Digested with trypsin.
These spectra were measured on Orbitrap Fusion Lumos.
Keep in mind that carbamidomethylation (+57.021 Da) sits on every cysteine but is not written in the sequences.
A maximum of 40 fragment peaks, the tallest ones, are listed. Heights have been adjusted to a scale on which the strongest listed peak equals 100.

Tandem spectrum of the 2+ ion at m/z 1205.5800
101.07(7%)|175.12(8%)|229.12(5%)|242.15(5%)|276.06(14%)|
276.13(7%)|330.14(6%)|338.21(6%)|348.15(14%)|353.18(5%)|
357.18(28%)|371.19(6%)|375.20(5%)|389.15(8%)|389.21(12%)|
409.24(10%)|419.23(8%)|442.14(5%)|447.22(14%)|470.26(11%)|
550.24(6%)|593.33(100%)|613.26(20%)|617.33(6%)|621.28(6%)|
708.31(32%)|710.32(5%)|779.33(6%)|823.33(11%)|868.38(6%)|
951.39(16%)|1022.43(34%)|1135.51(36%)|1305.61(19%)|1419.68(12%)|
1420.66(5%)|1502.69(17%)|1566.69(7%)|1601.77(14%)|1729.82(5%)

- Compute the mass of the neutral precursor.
  Subtract 1.00728 from the m/z and multiply the result by 2: 2409.145 Da.

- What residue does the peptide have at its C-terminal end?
  R, arginine.

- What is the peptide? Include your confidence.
  VEQLFQVM(+15.99)NGILAQDSACSQR
Chance of being right: 99%

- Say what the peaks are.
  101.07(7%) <imm Q>|175.12(8%) <y_1>|229.12(5%) <b_2>|242.15(5%) <int(QL)>|276.06(14%) <unknown>|
276.13(7%) <int(FQ)>|330.14(6%) <unknown>|338.21(6%) <unknown>|348.15(14%) <unknown>|353.18(5%) <int(EQL-H2O)>|
357.18(28%) <b_3>|371.19(6%) <int(EQL)>|375.20(5%) <int(FQV)>|389.15(8%) <unknown>|389.21(12%) <unknown>|
409.24(10%) <unknown>|419.23(8%) <unknown>|442.14(5%) <unknown>|447.22(14%) <unknown>|470.26(11%) <b_4>|
550.24(6%) <y_4>|593.33(100%) <unknown>|613.26(20%) <unknown>|617.33(6%) <b_5>|621.28(6%) <y_5>|
708.31(32%) <y_6>|710.32(5%) <unknown>|779.33(6%) <unknown>|823.33(11%) <y_7>|868.38(6%) <unknown>|
951.39(16%) <y_8>|1022.43(34%) <y_9>|1135.51(36%) <y_10>|1305.61(19%) <y_12>|1419.68(12%) <unknown>|
1420.66(5%) <unknown>|1502.69(17%) <y_14-CH4SO>|1566.69(7%) <y_14>|1601.77(14%) <y_15-CH4SO>|1729.82(5%) <y_16-CH4SO>

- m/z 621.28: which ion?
  Peak at m/z 621.28, assigned y_5: the last 5 residues (ACSQR), charge 1+.

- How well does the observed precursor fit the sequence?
  Theoretical m/z 1205.5781; mass error +1.6 ppm.

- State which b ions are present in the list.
  b2, b3, b4 and b5.

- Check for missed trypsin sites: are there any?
  Missed cleavages: none.